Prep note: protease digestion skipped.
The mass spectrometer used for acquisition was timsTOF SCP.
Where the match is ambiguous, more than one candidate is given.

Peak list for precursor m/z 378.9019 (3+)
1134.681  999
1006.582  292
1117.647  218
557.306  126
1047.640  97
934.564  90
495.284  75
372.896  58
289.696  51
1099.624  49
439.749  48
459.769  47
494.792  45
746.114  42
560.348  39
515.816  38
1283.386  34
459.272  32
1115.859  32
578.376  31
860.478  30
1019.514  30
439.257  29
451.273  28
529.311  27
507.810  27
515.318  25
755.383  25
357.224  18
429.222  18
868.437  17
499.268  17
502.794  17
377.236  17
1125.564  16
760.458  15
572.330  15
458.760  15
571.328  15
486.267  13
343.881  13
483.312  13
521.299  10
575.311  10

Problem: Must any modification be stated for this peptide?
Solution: No modification to report.

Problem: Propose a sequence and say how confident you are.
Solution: SIRAEFRKK
Reliability: firm

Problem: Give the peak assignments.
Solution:
* 289.70 = y4^2
* 357.22 = b3
* 372.90 = prec-18^3
* 459.27 = y7-17^2
* 486.27 = b8-17^2
* 494.79 = b8^2
* 515.32 = y8-18^2
* 515.82 = y8-17^2
* 529.31 = a5
* 557.31 = b5
* 578.38 = y4
* 760.46 = y6-18
* 860.48 = b7
* 934.56 = y7
* 1047.64 = y8
* 1134.68 = prec

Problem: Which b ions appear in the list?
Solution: b3, b5, b7 and b8.